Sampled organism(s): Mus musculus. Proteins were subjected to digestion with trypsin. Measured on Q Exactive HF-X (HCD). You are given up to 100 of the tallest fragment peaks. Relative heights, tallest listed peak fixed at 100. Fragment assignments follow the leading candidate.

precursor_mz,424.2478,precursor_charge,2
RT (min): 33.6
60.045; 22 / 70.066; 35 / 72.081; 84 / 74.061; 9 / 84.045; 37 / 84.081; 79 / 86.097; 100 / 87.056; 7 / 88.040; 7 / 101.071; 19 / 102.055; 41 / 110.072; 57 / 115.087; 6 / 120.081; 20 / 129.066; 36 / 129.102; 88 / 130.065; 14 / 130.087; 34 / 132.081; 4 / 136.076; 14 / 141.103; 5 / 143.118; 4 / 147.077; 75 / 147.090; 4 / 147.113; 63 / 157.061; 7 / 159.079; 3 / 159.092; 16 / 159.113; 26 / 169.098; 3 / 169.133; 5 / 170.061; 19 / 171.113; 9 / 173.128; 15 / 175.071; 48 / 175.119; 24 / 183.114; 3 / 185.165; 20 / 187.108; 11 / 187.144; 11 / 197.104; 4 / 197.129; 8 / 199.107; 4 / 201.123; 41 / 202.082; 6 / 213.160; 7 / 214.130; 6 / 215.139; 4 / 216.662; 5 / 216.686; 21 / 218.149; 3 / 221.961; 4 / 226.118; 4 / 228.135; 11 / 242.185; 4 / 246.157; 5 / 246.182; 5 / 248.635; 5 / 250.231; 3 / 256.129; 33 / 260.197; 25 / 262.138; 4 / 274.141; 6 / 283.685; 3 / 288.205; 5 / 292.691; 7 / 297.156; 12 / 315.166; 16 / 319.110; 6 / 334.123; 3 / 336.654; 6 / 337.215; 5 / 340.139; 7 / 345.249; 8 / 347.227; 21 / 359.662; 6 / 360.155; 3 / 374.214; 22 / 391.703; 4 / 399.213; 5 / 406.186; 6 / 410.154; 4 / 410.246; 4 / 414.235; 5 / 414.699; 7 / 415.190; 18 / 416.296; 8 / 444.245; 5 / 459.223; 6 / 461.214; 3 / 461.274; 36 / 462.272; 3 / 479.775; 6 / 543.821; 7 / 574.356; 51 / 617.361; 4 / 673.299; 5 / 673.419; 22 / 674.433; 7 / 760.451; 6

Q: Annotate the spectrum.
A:
y1 147.113
y2 260.197
y3 347.227
y4 461.274
y5 574.356
y6 673.419
y6²⁺ 337.215
y7 760.451
b2 175.071
b3 274.141
y1-H2O 129.102
y1-NH3 130.087
y2-H2O 242.185
y4-NH3 444.245
b2-H2O 157.061
b3-H2O 256.129
a1 60.045
a2 147.077
internal-INS-H2O 297.156
internal-INS 315.166
internal-SVIN 414.235
imm. V 72.081
imm. K-NH3 84.081
imm. L/I 86.097
imm. N 87.056

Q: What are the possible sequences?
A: SSVINSLK
P(correct): 99%

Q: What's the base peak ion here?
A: mz=86.097; ion=imm. L/I; description=the immonium ion of leucine or isoleucine

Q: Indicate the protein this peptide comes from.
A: Guanine nucleotide-binding protein-like 3 (Gnl3, Q8CI11), residues 263 to 270.

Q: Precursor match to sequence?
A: Theoretical m/z = 424.2478, thus error = 0.0 ppm.

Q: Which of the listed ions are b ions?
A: b2 and b3.